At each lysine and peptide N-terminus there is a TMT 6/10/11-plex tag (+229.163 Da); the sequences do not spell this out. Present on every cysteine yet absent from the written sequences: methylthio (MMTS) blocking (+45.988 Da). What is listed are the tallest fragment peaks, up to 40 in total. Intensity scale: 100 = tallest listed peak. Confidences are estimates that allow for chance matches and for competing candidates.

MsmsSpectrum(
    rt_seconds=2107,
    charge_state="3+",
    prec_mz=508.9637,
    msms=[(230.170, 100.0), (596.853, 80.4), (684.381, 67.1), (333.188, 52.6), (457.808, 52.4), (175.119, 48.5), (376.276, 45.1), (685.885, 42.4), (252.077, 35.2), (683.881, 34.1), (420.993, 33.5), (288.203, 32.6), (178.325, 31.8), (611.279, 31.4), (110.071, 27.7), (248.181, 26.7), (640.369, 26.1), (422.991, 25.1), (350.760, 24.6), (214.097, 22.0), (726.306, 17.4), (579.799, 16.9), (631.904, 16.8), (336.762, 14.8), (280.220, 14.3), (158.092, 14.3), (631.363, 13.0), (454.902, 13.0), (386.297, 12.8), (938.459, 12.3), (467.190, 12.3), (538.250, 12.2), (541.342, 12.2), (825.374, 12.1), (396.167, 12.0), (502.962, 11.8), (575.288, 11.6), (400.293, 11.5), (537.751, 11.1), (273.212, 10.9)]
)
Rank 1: KLVDYDSAR
Estimated confidence: near certain, 99%
Chemical formula: C62[13C]8H115N15[15N]2O20
Calculated monoisotopic mass: 1523.8713 Da
Precursor error: -1.4 ppm
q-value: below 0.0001
Observed mass: 1523.869 Da
Labelled peaks:
230.170  intact tag
596.853  b6²⁺
333.188  y3
457.808  b4²⁺
175.119  y1
611.279  y5
640.369  b7²⁺
350.760  b2²⁺
726.306  y6
158.092  y1-NH3
631.363  b7-H2O²⁺
938.459  y8
825.374  y7
502.962  p-H2O³⁺
400.293  b3²⁺

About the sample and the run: The sample is from Mus musculus. Conditions of this sample: strain: C57BL/6J; material: quadriceps muscle; extract: TiO2 phosphopeptide enrichment (acetyl-lysine flow-through); sex: female; mixed groups: young, aged, aged + Corylin, pooled reference. The digestion used trypsin. Mass spectrometer: Orbitrap Fusion Lumos.